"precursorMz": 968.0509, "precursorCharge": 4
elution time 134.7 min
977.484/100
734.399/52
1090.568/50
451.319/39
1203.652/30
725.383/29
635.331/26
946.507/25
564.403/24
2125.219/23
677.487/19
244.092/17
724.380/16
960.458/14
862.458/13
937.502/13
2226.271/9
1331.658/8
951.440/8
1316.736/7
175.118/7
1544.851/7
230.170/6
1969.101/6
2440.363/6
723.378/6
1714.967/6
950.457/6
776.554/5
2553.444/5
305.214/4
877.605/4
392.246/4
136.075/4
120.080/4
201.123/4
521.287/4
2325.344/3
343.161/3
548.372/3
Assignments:
451.319,y1 +K[+304.2071]
564.403,y2 +I
677.487,y3 +L
776.554,y4 +V
877.605,y5 +T
1714.967,y14
2125.219,y18
2226.271,y19 +T
2440.363,y21 +DV
2553.444,y22 +L
392.246,b1 +[+304.2071]-S
521.287,b2 +E
635.331,b3 +N
734.399,b4 +V
862.458,b5 +Q
977.484,b6 +D
1090.568,b7 +L
1203.652,b8 +L
1316.736,b9 +L
1544.851,b11 +LD
960.458,b6-NH3
201.123,internal-VT
244.092,internal-EN
343.161,internal-ENV
305.214,whole tag
Suggested sequence: [+304.2071]-SENVQDLLLLDVTPLSLGIETAGGVMTVLIK[+304.2071] and a sodium ion in place of a proton (+21.982 Da), position not fixed by the fragments
Match probability: 90%
Organism: Mus musculus
Measured neutral mass: 3868.174 Da

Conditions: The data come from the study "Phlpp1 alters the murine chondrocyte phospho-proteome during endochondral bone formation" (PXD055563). Sampled organism(s): Mus musculus. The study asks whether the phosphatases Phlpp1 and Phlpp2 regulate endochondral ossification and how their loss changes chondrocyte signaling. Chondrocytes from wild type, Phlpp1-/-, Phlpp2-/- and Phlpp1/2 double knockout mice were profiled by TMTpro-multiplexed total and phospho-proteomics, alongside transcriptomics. Conditions of this sample: material: chondrocytes; extract: total protein (unenriched); fraction: 06. Cleavage enzyme: trypsin. The instrument used was Orbitrap Fusion Lumos.